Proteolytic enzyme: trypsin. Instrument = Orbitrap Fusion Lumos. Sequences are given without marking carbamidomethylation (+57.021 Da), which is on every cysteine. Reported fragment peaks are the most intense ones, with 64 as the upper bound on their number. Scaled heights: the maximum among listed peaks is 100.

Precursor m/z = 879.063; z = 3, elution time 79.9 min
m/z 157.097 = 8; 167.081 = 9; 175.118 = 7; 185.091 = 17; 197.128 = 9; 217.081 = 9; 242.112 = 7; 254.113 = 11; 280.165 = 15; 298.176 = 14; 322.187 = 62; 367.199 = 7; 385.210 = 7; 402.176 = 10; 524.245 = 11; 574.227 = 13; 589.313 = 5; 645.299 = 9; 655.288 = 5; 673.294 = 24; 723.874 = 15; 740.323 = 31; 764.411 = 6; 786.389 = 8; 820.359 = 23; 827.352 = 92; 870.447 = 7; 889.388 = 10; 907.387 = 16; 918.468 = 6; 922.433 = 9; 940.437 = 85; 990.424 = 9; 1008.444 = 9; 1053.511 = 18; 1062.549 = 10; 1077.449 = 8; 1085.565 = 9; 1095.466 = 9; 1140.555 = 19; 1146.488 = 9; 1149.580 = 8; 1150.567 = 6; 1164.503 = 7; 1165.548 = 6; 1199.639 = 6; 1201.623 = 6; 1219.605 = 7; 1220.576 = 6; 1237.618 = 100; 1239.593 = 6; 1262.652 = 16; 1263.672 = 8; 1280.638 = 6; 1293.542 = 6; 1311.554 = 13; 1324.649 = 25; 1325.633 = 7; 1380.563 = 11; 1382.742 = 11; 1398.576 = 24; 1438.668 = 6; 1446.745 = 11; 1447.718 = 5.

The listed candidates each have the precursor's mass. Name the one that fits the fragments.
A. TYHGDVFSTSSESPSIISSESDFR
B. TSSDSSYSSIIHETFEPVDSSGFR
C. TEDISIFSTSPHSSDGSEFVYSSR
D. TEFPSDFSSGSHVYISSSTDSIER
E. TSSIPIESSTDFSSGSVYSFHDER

TYHGDVFSTSSESPSIISSESDFR, candidate A.

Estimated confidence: very strong
Labelled peaks:
- 175.118: y1 +R
- 322.187: y2 +F
- 524.245: y4 +SD
- 740.323: y6 +SE
- 827.352: y7 +S
- 940.437: y8 +I
- 1053.511: y9 +I
- 1140.555: y10 +S
- 1237.618: y11 +P
- 1324.649: y12 +S
- 402.176: b3 +TYH
- 574.227: b5 +GD
- 673.294: b6 +V
- 820.359: b7 +F
- 907.387: b8 +S
- 1008.444: b9 +T
- 1095.466: b10 +S
- 1311.554: b12 +SE
- 1398.576: b13 +S
- 254.113: y4-NH3++
- 922.433: y8-H2O
- 1219.605: y11-H2O
- 1220.576: y11-NH3
- 655.288: b6-H2O
- 889.388: b8-H2O
- 990.424: b9-H2O
- 1077.449: b10-H2O
- 1164.503: b11-H2O
- 1293.542: b12-H2O
- 1380.563: b13-H2O
- 645.299: a6
- 157.097: int(SP-CO)
- 167.081: int(SP-H2O)
- 185.091: int(SP)
- 217.081: int(SE)
- 280.165: int(PSI-H2O)
- 298.176: int(PSI)
- 385.210: int(SPSI)